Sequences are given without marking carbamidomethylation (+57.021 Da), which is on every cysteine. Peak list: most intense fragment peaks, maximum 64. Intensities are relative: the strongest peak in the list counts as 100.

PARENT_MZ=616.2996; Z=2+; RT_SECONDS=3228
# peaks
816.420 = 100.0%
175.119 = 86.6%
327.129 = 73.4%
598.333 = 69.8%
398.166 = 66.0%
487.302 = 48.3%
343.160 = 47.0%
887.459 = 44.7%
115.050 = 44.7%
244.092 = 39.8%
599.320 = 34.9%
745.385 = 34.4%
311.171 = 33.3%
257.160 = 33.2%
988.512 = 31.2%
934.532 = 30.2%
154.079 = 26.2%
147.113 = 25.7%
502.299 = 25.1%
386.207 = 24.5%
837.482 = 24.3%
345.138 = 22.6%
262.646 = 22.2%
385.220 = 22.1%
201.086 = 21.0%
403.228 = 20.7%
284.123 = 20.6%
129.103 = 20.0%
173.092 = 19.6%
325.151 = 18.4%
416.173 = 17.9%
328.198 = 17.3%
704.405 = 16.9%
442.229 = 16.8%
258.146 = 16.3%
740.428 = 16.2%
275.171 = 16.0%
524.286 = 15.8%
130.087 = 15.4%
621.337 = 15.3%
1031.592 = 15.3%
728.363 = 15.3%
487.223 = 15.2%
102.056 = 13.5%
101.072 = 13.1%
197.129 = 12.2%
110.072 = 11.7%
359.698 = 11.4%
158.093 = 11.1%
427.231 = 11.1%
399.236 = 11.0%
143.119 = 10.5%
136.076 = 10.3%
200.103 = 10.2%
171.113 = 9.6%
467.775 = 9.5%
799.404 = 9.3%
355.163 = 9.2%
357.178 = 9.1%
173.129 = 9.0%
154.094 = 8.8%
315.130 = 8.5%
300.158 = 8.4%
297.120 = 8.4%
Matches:
1) [Carbamyl]-AETAAQDVQQK	highly likely, 90%
Theoretical neutral mass: 1230.5840 Da
Matched intensity: 57%
Backbone bonds with an ion: 9 of 10
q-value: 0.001
Observed mass: 1230.585 Da
Order taken from the database: Q6-D7
Interpreted peaks:
y1 147.11
y2 275.17
y3 403.23
y4 502.30
y6 745.39
y7 816.42
y8 887.46
y9 988.51
b1 115.05
b2 244.09
b3 345.14
b4 416.17
b5 487.22
y1-H2O 129.10
y1-NH3 130.09
y2-H2O 257.16
y2-NH3 258.15
y3-H2O 385.22
y3-NH3 386.21
y5-H2O 599.32
y5-H2O²⁺ 300.16
y6-NH3 728.36
y7-NH3 799.40
b3-H2O 327.13
b4-H2O 398.17
internal TA 173.09
internal AQ 200.10
internal AQD 315.13
internal QDV 343.16
immonium Q 101.07
immonium E 102.06

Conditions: Cleavage enzyme: trypsin. Fragment ions were generated by HCD.